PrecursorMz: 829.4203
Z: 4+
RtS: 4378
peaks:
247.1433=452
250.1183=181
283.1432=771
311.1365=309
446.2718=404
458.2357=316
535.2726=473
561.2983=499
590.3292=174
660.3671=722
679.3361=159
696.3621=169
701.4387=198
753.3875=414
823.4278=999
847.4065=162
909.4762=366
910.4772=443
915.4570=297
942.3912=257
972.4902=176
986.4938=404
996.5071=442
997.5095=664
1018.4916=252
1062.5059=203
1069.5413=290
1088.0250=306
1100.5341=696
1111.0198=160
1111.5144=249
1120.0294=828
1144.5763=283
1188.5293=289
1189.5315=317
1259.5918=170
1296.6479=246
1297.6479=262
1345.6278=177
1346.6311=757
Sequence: unknown

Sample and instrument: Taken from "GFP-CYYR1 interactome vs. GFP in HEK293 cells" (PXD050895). Species of origin: Homo sapiens. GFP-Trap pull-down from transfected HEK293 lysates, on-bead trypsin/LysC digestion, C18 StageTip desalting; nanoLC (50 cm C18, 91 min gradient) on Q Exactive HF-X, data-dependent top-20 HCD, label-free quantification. Conditions of this sample: strain: HEK293; material: cell lysate; extract: GFP-Trap affinity pull-down. enzyme=trypsin. Recorded with HCD fragmentation (instrument: Q Exactive HF-X).